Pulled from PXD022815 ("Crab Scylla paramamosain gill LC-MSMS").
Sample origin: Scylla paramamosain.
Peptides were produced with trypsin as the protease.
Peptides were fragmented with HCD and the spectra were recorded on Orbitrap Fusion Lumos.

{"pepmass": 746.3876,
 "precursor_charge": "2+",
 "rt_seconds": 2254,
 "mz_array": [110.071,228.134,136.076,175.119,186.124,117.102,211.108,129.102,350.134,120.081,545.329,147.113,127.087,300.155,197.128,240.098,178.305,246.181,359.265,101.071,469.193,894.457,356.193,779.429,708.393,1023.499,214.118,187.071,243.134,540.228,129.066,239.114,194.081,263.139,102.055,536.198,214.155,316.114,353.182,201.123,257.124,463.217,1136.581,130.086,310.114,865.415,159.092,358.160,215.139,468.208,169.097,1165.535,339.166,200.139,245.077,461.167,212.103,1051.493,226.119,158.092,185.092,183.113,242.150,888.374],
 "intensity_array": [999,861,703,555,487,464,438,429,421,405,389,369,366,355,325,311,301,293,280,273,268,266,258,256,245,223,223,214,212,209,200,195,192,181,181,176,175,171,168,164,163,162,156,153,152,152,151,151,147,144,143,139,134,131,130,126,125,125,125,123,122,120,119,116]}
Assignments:
101.071: imm Q
102.055: imm E
129.102: y1-H2O
130.086: y1-NH3
136.076: imm Y
147.113: y1
200.139: a2
211.108: b2-NH3
228.134: b2
246.181: y2
300.155: int. GEL
316.114: int. EDA
339.166: b3-NH3
350.134: int. DAY
356.193: b3
358.160: int. LED
359.265: y3
463.217: int. YGEL
545.329: y5
708.393: y6
779.429: y7
894.457: y8
1023.499: y9
1136.581: y10
What it could be:
1) VQQLEDAYGELVK	99%
Error: -0.7 ppm; Explained intensity: 44%; Bonds covered: 10 of 12; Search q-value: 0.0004; Protein match: Spectrin beta chain (O3P69_005118, A0AAW0UD94); Taxon: Scylla paramamosain; Observed mass: 1490.761 Da; Stretches of unproven order: V1-Q2, G9-E10